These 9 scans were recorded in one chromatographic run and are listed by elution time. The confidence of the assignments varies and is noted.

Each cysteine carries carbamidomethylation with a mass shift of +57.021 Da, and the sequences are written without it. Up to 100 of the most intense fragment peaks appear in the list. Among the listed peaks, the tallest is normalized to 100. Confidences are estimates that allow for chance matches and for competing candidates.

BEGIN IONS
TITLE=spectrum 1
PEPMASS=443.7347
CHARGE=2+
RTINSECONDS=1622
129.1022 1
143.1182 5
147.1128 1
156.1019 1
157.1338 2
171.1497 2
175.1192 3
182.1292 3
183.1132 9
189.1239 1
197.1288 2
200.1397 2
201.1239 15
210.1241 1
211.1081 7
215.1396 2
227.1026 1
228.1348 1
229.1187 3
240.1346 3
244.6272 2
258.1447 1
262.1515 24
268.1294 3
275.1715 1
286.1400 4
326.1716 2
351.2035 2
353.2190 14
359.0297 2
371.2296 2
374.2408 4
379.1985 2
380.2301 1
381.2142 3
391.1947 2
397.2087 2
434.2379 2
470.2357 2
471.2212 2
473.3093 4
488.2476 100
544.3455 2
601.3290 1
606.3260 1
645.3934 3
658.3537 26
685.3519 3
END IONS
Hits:
1. Q(+0.98)VGLPESR, probability 98%
Formula: C37H63N11O14
Cleavages seen: 6 of 7
Peaks accounted for: y4 (488.2476), y6 (658.3537), y2 (262.1515), a2 (201.1239), b2-H2O (211.1081), b3 (286.1400), b2 (229.1187), b4-H2O (381.2142), y1 (175.1192), b3-H2O (268.1294), y4 2+ (244.6272), y3 (391.1947), y4-NH3 (471.2212), internal GLPE (397.2087), y4-H2O (470.2357), y5 (601.3290), internal PE (227.1026), a3 (258.1447)

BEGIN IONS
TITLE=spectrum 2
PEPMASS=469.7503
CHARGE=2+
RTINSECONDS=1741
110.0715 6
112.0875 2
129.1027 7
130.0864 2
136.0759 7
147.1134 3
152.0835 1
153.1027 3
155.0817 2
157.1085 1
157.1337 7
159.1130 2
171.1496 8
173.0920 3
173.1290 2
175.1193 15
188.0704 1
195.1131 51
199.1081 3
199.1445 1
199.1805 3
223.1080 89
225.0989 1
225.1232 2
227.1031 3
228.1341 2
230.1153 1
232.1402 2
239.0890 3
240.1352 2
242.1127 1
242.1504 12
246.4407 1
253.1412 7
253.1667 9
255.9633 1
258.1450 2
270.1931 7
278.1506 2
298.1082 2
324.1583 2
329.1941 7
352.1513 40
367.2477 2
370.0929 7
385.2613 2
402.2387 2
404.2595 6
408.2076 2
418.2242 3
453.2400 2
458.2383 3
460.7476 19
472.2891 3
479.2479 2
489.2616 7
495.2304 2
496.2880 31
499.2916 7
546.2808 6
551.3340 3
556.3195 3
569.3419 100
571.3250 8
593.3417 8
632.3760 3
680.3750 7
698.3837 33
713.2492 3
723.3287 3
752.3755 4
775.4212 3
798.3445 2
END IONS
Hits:
1. (+42.01)-TPEPSPLR, probability 99%
Formula: C41H67N11O14
Cleavages seen: 4 of 7
Peaks accounted for: y5 (569.3419), b2-H2O (223.1080), b3-H2O (352.1513), y6 (698.3837), precursor-H2O 2+ (460.7476), y1 (175.1193), y6-H2O (680.3750), y2-H2O (270.1931), y5-H2O (551.3340), y4 (472.2891), internal PE-CO (199.1081), internal PE (227.1031), internal PEP (324.1583), y3-H2O (367.2477), y4-NH3 2+ (228.1341), Imm-R-NH3 (112.0875), y1-H2O (157.1085)

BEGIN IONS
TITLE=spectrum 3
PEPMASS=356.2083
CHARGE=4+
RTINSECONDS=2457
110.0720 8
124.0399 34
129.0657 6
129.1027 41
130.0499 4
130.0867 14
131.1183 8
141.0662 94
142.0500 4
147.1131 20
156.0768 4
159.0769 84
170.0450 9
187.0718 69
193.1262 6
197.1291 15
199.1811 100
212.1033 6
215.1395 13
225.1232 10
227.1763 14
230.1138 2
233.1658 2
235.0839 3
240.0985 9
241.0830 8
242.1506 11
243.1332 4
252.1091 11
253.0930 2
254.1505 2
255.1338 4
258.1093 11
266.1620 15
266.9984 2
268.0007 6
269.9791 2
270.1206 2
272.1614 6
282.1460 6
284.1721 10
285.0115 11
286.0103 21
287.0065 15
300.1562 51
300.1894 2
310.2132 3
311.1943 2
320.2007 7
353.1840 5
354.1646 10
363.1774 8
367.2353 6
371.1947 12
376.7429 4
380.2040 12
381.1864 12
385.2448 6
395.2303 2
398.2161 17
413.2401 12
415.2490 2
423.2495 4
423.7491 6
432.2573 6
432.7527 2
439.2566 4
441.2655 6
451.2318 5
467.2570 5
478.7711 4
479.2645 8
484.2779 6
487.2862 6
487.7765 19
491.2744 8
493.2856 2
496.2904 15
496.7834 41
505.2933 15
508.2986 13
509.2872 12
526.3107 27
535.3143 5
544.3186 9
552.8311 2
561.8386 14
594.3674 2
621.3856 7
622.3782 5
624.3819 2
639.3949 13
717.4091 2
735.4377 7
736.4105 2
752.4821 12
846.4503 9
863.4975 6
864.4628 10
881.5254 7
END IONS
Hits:
1. GELIQELIKNHK, probability 99%
Formula: C63H108N18O19
Cleavages seen: 10 of 11
Peaks accounted for: internal LI-CO (199.1811), a2 (159.0769), b2 (187.0718), b3 (300.1562), y1-H2O (129.1027), y8-NH3 2+ (496.7834), y4 (526.3107), y1 (147.1131), y3 (398.2161), y8-H2O 2+ (496.2904), y2-H2O (266.1620), y8 2+ (505.2933), internal LI (227.1763), y9 2+ (561.8386), y1-NH3 (130.0867), y4-H2O (508.2986), internal EL-CO (215.1395), y5 (639.3949), internal IQE (371.1947), y3-H2O (380.2040), y3-NH3 (381.1864), y6 (752.4821), y4-NH3 (509.2872), b4 (413.2401), internal QE (258.1093), internal NH (252.1091), internal IQ (242.1506), y2 (284.1721), internal EL-H2O (225.1232), internal QE-H2O (240.0985), Imm-H (110.0720), y7 (881.5254), y5 2+ (320.2007), a3 (272.1614), y7-H2O 2+ (432.2573), internal ELIQ (484.2779), y7 2+ (441.2655), a4 (385.2448), b3-H2O (282.1460), internal IQE-H2O (353.1840), internal EL (243.1332), y6 2+ (376.7429), b4-H2O (395.2303), internal QE-CO (230.1138), y9-H2O 2+ (552.8311), internal IKNH (493.2856), y7-NH3 2+ (432.7527)

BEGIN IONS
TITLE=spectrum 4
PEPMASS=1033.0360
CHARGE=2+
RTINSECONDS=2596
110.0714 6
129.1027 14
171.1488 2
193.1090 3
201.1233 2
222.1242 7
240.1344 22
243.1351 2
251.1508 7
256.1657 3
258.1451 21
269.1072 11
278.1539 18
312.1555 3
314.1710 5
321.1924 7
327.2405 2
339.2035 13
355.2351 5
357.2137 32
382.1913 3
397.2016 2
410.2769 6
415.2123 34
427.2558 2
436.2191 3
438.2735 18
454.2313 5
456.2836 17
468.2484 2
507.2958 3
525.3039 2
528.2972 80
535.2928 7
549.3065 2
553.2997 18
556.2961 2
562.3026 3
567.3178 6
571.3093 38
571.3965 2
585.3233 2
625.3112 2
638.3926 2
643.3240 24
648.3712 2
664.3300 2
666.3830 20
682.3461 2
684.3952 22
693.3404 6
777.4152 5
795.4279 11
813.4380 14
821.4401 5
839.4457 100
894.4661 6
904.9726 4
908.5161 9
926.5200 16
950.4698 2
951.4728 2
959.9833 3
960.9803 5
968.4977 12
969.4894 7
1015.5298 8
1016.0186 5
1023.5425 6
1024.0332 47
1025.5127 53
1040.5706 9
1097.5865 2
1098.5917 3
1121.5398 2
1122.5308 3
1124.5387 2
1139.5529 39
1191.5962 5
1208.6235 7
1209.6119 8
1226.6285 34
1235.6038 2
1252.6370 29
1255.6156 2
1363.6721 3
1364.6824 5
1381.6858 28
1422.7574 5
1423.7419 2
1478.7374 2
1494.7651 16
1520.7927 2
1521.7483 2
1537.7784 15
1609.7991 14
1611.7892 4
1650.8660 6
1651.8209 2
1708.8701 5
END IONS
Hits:
1. EKVVDIELNGEPVDLHMK, probability 99%
Formula: C90H149N23O30S
Cleavages seen: 15 of 17
Peaks accounted for: y7 (839.4457), y4 (528.2972), y9 (1025.5127), precursor-H2O 2+ (1024.0332), y10 (1139.5529), b5 (571.3093), b11 (1226.6285), y3 (415.2123), b3 (357.2137), y11 (1252.6370), y12 (1381.6858), y5 (643.3240), b2-H2O (240.1344), b6 (684.3952), b2 (258.1451), b6-H2O (666.3830), b5-H2O (553.2997), b4-H2O (438.2735), y2 (278.1539), b4 (456.2836), y13 (1494.7651), b8 (926.5200), b14 (1537.7784), b7 (813.4380), y1-H2O (129.1027), y14 (1609.7991), b3-H2O (339.2035), y8 (968.4977), internal HM (269.1072), b7-H2O (795.4279), b9 (1040.5706), b8-H2O (908.5161), b11-NH3 (1209.6119), internal LH (251.1508), b11-H2O (1208.6235), b9-NH3 (1023.5425), Imm-H (110.0714), b16 2+ (894.4661), b15 (1650.8660), internal PVDLHM (693.3404), y15 (1708.8701), b13 (1422.7574), internal VVD (314.1710), y7-H2O (821.4401), internal LHM (382.1913), internal PVDLH (562.3026), b10 iso1 (1098.5917), internal PVD (312.1555), b17 2+ (959.9833), y10-NH3 (1122.5308), y12-H2O (1363.6721), y3-H2O (397.2016), y11-NH3 (1235.6038), y8-H2O iso1 (951.4728), y8-H2O (950.4698), internal VVDI (427.2558), b10 (1097.5865), y5-H2O (625.3112), internal KVV (327.2405), internal IE (243.1351), y10-H2O (1121.5398), y12-H2O 2+ (682.3461)

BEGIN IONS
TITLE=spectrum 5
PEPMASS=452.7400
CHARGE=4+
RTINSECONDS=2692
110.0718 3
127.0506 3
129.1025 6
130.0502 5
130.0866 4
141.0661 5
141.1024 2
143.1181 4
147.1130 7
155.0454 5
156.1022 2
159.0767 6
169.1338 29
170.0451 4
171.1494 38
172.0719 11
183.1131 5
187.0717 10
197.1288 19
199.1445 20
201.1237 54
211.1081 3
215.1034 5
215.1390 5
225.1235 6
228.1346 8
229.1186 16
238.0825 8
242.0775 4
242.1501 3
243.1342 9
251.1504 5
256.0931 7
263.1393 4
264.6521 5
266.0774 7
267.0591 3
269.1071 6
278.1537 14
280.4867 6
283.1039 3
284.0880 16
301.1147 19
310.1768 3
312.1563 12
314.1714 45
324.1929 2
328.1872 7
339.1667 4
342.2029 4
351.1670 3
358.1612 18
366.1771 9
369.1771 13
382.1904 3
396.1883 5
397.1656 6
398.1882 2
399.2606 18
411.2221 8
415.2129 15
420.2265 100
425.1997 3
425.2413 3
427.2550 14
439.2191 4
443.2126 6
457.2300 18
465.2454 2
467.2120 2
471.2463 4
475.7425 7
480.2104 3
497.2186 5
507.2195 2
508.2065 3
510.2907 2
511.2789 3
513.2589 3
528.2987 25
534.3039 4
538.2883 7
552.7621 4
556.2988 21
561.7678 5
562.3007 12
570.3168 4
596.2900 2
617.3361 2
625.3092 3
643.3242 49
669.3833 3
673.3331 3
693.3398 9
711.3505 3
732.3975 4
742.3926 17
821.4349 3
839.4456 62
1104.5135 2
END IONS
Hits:
1. VVDIELNGEPVDLHMK, probability 90%
Formula: C79H130N20O26S
Cleavages seen: 13 of 15
Peaks accounted for: y7 2+ (420.2265), y7 (839.4456), internal DI-CO (201.1237), y5 (643.3242), b3 (314.1714), a2 (171.1494), internal PV-CO (169.1338), y4 (528.2987), b5 (556.2988), b2 (199.1445), internal PV (197.1288), internal NGE (301.1147), internal VDIE (457.2300), internal DIE (358.1612), a4 (399.2606), y6 (742.3926), internal DI (229.1186), y3 (415.2129), y2 (278.1537), b4 (427.2550), internal PVD (312.1563), internal PVDLH (562.3007), internal NG (172.0719), internal GE (187.0717), internal IE (243.1342), internal DLH (366.1771), internal PVDLHM (693.3398), y7-H2O 2+ (411.2221), internal LN (228.1346), y1 (147.1130), y8-H2O 2+ (475.7425), internal VDI (328.1872), b5-H2O (538.2883), internal GE-CO (159.0767), internal IE-H2O (225.1235), internal HM (269.1071), y1-H2O (129.1025), y7 3+ (280.4867), y10-NH3 2+ (561.7678), y4 2+ (264.6521), internal VD (215.1034), internal IE-CO (215.1390), internal DLHM (497.2186), internal LH (251.1504), internal DIEL (471.2463), y1-NH3 (130.0866), Imm-H (110.0718), internal PVDL (425.2413), internal LHM (382.1904), y9 2+ (513.2589), b6 (669.3833), y5-H2O (625.3092), internal NGE-H2O (283.1039), y7-H2O (821.4349), internal VDLH (465.2454), y3-NH3 (398.1882)

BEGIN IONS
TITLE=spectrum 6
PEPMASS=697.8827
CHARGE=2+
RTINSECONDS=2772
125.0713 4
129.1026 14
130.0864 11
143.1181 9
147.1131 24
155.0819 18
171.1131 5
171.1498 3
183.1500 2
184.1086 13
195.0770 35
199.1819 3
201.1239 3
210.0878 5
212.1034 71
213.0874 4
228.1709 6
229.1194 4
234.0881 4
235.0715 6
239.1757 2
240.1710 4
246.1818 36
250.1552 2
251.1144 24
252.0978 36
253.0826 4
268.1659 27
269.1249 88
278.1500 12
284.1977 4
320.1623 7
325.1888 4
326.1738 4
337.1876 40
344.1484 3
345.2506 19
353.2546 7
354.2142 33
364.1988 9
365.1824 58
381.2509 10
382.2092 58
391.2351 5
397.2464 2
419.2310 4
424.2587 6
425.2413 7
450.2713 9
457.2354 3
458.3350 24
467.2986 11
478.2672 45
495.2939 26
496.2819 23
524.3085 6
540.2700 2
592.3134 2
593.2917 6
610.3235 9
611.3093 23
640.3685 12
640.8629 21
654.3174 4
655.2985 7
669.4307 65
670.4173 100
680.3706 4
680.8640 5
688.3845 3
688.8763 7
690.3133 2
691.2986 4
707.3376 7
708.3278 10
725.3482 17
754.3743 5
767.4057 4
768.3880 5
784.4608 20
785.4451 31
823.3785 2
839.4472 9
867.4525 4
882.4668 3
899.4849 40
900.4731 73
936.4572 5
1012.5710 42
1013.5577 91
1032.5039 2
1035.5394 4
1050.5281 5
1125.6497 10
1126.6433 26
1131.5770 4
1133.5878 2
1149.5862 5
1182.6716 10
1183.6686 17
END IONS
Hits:
1. NPGLLDDPN(+0.98)LVVK, probability 99%
Formula: C62H103N15O21
Cleavages seen: 11 of 12
Peaks accounted for: y6 (670.4173), y9 (1013.5577), b3 (269.1249), y8 (900.4731), b2 (212.1034), b4 (382.2092), b4-NH3 (365.1824), b5-NH3 (478.2672), b3-NH3 (252.0978), y2 (246.1818), b2-NH3 (195.0770), a4 (354.2142), y7 (785.4451), internal PGL (268.1659), y10 (1126.6433), b5 (495.2939), b3-H2O (251.1144), y4 (458.3350), y1 (147.1131), internal PGLLD (496.2819), internal PGLLDD (611.3093), y12 2+ (640.8629), y3 (345.2506), internal PG (155.0819), b7 (725.3482), y11 (1183.6686), y1-H2O (129.1026), a2 (184.1086), a5 (467.2986), y1-NH3 (130.0864), b7-NH3 (708.3278), internal PGLL (381.2509), b4-H2O (364.1988), internal GL-CO (143.1181), b6 (610.3235), internal PN(+0.98)LV (425.2413), b7-H2O (707.3376), precursor-H2O 2+ (688.8763), b6-NH3 (593.2917), internal PN(+0.98)LVV (524.3085), y2-H2O (228.1709), b10 (1050.5281), b11 (1149.5862), internal GL (171.1131), b11-H2O (1131.5770), internal PN(+0.98)L (326.1738), internal GLL (284.1977), internal DP (213.0874), internal LD (229.1194), y8-H2O (882.4668), internal LLDD (457.2354), internal LDD (344.1484), internal LD-CO (201.1239), b6-H2O (592.3134), b10-H2O (1032.5039)

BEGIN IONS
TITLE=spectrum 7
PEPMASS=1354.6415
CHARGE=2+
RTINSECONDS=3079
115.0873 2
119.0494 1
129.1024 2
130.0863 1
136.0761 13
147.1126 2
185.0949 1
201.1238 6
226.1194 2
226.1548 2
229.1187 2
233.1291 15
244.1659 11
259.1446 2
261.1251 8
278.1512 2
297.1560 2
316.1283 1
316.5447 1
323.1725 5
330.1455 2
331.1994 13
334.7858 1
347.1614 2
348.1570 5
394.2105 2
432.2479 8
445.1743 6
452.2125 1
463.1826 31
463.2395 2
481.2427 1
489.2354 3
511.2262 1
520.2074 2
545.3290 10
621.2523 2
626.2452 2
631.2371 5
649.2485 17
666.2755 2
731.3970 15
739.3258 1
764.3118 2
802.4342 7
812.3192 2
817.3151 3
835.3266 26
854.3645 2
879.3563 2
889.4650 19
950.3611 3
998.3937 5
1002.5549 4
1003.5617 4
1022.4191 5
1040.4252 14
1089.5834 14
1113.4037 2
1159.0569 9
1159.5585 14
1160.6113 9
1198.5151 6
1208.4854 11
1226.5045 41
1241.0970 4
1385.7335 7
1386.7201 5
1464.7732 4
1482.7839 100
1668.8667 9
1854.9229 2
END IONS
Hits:
1. DIYPYSDGEWPPQASLSAGELTSPK, probability 99%
Formula: C122H178N28O42
Cleavages seen: 19 of 24
Peaks accounted for: y15 (1482.7839), b10 (1226.5045), internal PYSD (463.1826), y9 (889.4650), internal PYSDGE (649.2485), y7 (731.3970), internal YP-CO (233.1291), y22 2+ iso1 (1159.5585), y11 (1089.5834), b9 (1040.4252), y3 (331.1994), Imm-Y (136.0761), y2 (244.1659), b10-H2O (1208.4854), y5 (545.3290), y16 (1668.8667), y12 (1160.6113), y22 2+ (1159.0569), internal YP (261.1251), y4 (432.2479), y8 (802.4342), y14 (1385.7335), a2 (201.1238), a10 (1198.5151), b9-H2O (1022.4191), internal PYS (348.1570), internal PPQ (323.1725), y10 iso1 (1003.5617), y15-H2O (1464.7732), y10 (1002.5549), b4 (489.2354), y1-H2O (129.1024), internal PYS-H2O (330.1455), internal PQ (226.1194), y2-H2O (226.1548), internal PQA (297.1560), b7 (854.3645), y18 (1854.9229), internal PPQA (394.2105), b2 (229.1187), internal PYSDG (520.2074), y1 (147.1126), y1-NH3 (130.0863), b6 (739.3258), internal PPQAS (481.2427), internal EW (316.1283)

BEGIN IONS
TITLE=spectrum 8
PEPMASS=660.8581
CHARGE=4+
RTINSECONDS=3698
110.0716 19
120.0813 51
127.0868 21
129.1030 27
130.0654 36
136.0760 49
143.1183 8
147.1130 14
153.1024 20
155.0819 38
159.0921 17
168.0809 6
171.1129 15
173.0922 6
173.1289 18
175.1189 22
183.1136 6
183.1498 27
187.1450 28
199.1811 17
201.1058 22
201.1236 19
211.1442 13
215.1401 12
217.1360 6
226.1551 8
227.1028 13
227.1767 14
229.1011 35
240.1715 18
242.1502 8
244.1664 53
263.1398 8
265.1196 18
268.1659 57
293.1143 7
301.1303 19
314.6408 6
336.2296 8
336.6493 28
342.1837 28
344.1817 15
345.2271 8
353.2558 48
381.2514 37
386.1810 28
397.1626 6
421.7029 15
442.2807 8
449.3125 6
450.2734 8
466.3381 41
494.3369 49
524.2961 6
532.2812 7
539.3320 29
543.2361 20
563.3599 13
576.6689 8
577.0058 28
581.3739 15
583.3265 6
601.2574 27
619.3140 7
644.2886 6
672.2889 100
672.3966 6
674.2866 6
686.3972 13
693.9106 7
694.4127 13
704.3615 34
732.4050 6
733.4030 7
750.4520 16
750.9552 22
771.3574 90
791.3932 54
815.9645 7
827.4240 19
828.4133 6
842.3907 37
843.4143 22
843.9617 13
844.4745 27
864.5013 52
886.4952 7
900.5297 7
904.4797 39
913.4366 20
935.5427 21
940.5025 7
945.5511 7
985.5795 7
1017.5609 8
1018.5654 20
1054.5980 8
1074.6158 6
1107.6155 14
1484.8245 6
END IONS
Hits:
1. HYNWAVAAPMILSLQAFQKNLPK, probability 99%
Formula: C124H190N32O30S
Cleavages seen: 12 of 22
Peaks accounted for: b5 (672.2889), b6 (771.3574), y2 (244.1664), y15 2+ (864.5013), Imm-F (120.0813), Imm-Y (136.0760), b7 (842.3907), internal PMI (342.1837), b5 2+ (336.6493), b6 2+ (386.1810), y1-H2O (129.1030), b4 (601.2574), y13 2+ iso1 (750.9552), y17 2+ (935.5427), b8 (913.4366), b2 (301.1303), Imm-H (110.0716), Imm-W (159.0921), y13 2+ (750.4520), b7 2+ (421.7029), y1 (147.1130), internal AVA (242.1502), y2-H2O (226.1551), y15 3+ (576.6689), y8 (945.5511), y14 2+ (815.9645), y12 2+ (693.9106), b3-H2O (397.1626)

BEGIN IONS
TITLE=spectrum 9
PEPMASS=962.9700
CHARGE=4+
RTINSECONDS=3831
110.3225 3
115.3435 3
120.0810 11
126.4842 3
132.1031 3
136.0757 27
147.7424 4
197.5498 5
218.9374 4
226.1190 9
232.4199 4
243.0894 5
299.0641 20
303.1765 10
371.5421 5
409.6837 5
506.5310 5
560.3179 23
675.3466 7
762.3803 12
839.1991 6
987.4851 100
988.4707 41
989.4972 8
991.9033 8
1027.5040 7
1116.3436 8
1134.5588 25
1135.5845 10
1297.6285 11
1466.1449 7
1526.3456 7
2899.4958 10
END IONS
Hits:
1. SQHLGPSDIYLDDLPSLDSENAALYFPQSDSGLGAR, probability 60%
Peaks accounted for: y10 (987.4851), Imm-Y (136.0757), y11 (1134.5588), y6 (560.3179), y8 (762.3803), y12 (1297.6285), Imm-F (120.0810), y3 (303.1765), internal PQ (226.1190), y7 (675.3466), b19 2+ (1027.5040)

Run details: Derived from Homo sapiens. Enzymatic digestion was performed using trypsin. The spectra were recorded with HCD fragmentation.